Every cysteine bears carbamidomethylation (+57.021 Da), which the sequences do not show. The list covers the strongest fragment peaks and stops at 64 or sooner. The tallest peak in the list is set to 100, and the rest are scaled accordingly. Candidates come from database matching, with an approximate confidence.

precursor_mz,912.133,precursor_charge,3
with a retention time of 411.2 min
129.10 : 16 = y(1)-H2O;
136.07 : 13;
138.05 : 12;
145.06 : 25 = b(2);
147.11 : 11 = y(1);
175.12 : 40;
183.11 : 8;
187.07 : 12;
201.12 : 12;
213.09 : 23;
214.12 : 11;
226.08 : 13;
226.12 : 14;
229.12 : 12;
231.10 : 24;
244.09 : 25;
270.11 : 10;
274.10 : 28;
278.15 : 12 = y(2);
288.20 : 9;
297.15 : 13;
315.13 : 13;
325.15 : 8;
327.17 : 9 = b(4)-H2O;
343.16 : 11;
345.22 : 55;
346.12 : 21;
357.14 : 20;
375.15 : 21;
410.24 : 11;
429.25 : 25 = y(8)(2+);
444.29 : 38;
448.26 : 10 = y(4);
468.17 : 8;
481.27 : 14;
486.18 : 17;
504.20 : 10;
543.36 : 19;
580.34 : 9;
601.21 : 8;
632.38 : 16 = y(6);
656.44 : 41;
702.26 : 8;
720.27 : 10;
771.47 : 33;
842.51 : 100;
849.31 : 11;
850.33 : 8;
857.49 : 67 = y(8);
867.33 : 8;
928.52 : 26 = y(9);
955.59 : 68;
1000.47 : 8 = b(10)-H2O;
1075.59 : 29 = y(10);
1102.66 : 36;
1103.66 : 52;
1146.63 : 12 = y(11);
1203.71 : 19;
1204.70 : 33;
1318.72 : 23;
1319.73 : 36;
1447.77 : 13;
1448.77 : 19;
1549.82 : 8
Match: SGLSLNDMSLVEVNEAFAPQALAVMK, 90%
Monoisotopic mass: 2733.3717 Da | Share of listed intensity explained: 20% | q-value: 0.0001 | Protein: 3-ketoacyl-CoA thiolase, mitochondrial (TRIADDRAFT_19473, B3RLS6) | Location: 306-331 | Precursor neutral mass: 2733.377 Da

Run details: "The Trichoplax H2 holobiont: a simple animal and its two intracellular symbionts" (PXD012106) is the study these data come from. Sample organism: Trichoplax sp. H2. Sample details: material: whole animals. The proteins underwent trypsin digestion. Data were collected with HCD fragmentation on Q Exactive.